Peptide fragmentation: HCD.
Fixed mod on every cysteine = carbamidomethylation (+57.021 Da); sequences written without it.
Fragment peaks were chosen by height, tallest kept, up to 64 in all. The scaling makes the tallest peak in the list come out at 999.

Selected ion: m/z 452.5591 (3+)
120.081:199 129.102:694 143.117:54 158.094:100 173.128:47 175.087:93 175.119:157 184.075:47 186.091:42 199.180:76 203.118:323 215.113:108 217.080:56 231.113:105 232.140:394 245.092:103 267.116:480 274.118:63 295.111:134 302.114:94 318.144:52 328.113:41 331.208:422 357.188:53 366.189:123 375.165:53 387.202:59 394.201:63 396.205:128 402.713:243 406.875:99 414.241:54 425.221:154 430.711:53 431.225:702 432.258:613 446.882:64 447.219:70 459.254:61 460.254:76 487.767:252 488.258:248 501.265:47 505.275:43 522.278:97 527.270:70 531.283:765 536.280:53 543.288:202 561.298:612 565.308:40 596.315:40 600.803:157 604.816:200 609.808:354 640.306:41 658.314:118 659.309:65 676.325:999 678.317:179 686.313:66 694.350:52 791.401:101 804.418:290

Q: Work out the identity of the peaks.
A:
- y1, 175.12
- y2, 232.14
- y3, 331.21
- y4, 432.26
- y5, 561.30
- y6, 676.33
- y7, 804.42
- y7++, 402.71
- y8++, 459.25
- y9++, 487.77
- y10++, 531.28
- y11++, 604.82
- b2, 295.11
- y1-NH3, 158.09
- y2-NH3, 215.11
- y4-H2O, 414.24
- y5-H2O, 543.29
- y6-H2O, 658.31
- y7-NH3++, 394.20
- y10-H2O++, 522.28
- b2-CH4SO, 231.11
- b3-CH4SO, 318.14
- b4-CH4SO, 375.17
- a2, 267.12
- parent-CH4SO+++, 431.23
- parent-NH3+++, 446.88
- F immonium, 120.08
- parent-NH3+++ isotope, 447.22

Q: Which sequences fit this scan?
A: M[+15.9949]FSGLKDETVGR (secure)

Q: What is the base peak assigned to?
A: The peak at m/z 676.325 belongs to y6, i.e. the last 6 residues (DETVGR), charge 1+.

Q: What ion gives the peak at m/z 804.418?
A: m/z: 804.418 | Ion: y7 | Description: the last 7 residues (KDETVGR), charge 1+